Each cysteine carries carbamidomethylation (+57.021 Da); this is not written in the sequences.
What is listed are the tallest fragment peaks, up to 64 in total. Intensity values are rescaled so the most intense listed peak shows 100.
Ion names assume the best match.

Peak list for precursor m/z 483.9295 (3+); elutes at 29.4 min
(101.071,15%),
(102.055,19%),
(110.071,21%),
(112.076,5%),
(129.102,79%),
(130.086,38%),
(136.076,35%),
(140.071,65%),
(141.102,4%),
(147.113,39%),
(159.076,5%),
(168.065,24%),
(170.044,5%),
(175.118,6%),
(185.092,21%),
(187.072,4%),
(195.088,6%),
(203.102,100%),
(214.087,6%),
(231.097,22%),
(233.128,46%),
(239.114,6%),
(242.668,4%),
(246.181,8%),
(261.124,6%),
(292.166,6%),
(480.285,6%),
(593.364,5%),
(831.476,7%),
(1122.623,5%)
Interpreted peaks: 203.102 -> a2; 129.102 -> y1-18; 233.128 -> int. PY-28; 147.113 -> y1; 130.086 -> y1-17; 136.076 -> imm. Y; 231.097 -> b2; 110.071 -> imm. H; 102.055 -> imm. E; 246.181 -> y2; 831.476 -> y7; 292.166 -> int. YK; 480.285 -> y4; 239.114 -> int. TH; 261.124 -> int. PY; 593.364 -> y5; 1122.623 -> y9
Match: TEPYKTHLAYVK
Probability: 0.99
Intensity explained: 73%; Bonds covered: 7 of 11; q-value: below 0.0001; Observed mass: 1448.767 Da

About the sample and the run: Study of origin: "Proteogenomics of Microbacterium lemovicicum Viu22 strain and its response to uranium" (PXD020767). The sample was prepared from Microbacterium sp. LEw-1055. Shotgun proteomics of the bacterium Microbacterium lemovicicum Viu22 exposed to 10 µM uranyl nitrate versus an untreated control, sampled at 30 min, 4 h and 24 h. Proteins were identified against a database derived from the strain's complete genome. The sample: strain: Viu22. The peptides come from proteins digested with trypsin. Which instrument? Q Exactive HF.